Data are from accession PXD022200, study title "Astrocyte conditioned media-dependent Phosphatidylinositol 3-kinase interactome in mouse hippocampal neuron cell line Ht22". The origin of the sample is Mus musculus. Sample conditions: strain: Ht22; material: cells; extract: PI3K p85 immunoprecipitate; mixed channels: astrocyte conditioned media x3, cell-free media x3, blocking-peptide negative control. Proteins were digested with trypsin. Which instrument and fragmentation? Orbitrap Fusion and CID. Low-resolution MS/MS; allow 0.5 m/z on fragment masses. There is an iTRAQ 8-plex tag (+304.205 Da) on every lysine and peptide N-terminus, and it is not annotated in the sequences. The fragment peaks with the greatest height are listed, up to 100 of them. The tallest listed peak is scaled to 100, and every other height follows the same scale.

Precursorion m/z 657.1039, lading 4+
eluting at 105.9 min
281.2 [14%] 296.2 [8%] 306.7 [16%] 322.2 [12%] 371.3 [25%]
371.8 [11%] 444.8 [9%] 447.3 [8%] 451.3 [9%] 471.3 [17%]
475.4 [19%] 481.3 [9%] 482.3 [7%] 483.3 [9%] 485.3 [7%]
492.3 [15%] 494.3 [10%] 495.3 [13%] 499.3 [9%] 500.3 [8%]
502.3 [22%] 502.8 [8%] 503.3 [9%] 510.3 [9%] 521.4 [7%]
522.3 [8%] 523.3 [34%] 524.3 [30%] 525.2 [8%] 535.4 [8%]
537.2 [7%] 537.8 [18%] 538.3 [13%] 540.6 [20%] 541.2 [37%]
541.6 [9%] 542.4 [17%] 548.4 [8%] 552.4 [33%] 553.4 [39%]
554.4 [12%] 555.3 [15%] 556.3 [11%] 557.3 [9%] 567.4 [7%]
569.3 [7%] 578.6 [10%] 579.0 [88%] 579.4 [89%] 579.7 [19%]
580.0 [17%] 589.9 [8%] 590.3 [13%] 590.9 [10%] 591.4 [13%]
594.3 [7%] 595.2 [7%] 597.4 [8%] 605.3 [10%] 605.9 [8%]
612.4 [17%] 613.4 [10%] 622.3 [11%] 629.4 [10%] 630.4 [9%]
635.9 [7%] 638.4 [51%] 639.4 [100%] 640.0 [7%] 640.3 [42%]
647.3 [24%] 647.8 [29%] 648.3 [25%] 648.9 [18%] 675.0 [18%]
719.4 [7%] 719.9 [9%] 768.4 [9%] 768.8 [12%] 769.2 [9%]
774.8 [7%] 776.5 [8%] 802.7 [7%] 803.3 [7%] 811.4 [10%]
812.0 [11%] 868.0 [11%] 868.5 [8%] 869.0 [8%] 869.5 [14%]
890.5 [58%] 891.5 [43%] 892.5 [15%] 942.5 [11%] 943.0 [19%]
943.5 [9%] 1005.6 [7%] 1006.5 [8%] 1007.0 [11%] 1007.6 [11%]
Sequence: GLHEFDALKDPEVNEFR as its M+1 isotope
Certainty: 0.70
Close rivals: GLHEFDALKDPEVN(deam)EFR (confidence 0.20)
The extra dalton could be deamidation or an isotope peak.
Protein's organism: Mus musculus
Neutral mass: 2624.386 Da (M+1 peak)
Identified fragments (best match):
y2	322.2
y3	451.3
y7	890.5
y8	1005.6
y9^2+	719.4
y11^2+	811.4
y13^2+	942.5
y14^2+	1007.0
b2	475.4
b3	612.4
b3^2+	306.7
b4^2+	371.3
b5^2+	444.8
b6^2+	502.3
b7^2+	537.8
b10^2+	868.0
b10^3+	579.4
a2	447.3
y7 isotope	891.5